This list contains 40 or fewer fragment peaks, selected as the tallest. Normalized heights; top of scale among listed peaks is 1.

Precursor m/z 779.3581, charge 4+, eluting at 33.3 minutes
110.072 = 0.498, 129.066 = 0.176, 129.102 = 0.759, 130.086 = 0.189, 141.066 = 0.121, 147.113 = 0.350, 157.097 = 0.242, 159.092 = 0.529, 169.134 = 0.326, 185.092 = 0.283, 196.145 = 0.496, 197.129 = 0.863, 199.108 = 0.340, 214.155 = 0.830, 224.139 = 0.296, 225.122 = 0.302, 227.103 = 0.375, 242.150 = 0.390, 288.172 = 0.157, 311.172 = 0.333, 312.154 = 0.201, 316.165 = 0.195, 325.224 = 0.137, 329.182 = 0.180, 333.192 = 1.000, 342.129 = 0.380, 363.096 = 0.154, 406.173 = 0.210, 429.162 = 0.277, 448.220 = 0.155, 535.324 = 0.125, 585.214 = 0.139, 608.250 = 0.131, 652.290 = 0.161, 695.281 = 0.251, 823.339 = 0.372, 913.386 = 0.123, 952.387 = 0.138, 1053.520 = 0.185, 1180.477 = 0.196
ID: QLSPEDSSSPVKSVLDHQNNEGASC[Carbamidomethyl]DWK (0.90)
Formula: C129H200N38O50S
Error: +1.2 ppm
Matched intensity: 89%
Bond coverage: 10 of 27
Observed mass: 3113.403 Da
Residues the ladder does not order: Q1-L2, P4-Q18, G22-A23
Assignments:
110.07  Imm-H
129.07  int. GA
129.10  y1-H2O
130.09  y1-NH3
147.11  y1
157.10  int. SP-CO
159.09  Imm-W
169.13  int. PV-CO
185.09  int. SP
197.13  int. PV
199.11  int. PE-CO
214.16  a2
224.14  b2-H2O
225.12  b2-NH3
227.10  int. PE
242.15  b2
311.17  b3-H2O
312.15  b3-NH3
316.17  y2-NH3
325.22  int. PVK
329.18  b3
333.19  y2
342.13  int. PED
363.10  int. SC[Carbamidomethyl]D
429.16  int. SPED
448.22  y3
608.25  y4
652.29  b6-H2O
695.28  y5
823.34  y7
913.39  b9-H2O
952.39  y8
1180.48  y10

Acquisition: Experimental condition: run type: standard. The technique used to fragment the peptides was HCD. No biological sample was used; the peptides were synthesised.